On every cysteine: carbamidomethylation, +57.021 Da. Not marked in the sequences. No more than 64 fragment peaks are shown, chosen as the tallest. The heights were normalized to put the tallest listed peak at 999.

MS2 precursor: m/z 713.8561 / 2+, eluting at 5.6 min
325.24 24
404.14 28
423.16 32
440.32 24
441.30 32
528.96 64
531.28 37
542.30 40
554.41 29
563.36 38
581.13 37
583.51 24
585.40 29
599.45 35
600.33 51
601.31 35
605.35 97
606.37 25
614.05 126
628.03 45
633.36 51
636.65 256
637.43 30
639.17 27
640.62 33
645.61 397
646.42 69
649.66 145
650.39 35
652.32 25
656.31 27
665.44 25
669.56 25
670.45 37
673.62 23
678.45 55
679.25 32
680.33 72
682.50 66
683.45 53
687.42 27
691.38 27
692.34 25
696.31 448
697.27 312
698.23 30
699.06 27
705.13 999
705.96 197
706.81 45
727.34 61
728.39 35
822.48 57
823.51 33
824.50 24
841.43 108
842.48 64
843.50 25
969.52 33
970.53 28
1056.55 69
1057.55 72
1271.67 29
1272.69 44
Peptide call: EAGISKNGQTREH
Assignment confidence: 0.99
Could also be: none close
Monoisotopic mass: 1425.6961 Da | Precursor mass error: +1.1 ppm | Intensity explained: 42% | Bond coverage: 9 of 12 | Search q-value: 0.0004 | Neutral mass: 1425.698 Da | Cleavage: one end was not made by the enzyme
Peak identities: 441.30 = y3, 542.30 = y4, 670.45 = y5, 727.34 = y6, 841.43 = y7, 1056.55 = y9, 614.05 = y11²⁺, 649.66 = y12²⁺, 1271.67 = b12, 636.65 = b12²⁺, 423.16 = y3-H2O, 652.32 = y5-H2O, 440.32 = b5-H2O, 682.50 = b7-H2O, 705.13 = p-H2O²⁺, 728.39 = y6 isotope, 842.48 = y7 isotope

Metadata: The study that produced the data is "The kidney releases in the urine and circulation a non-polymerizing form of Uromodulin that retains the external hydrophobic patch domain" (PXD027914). The material is from Homo sapiens. The sample: method: Orbitrap Fusion Lumos, chymotrypsin digest, CID. Peptides were produced with chymotrypsin as the protease. Frag. method: CID. Fragment m/z values are accurate only to about 0.5.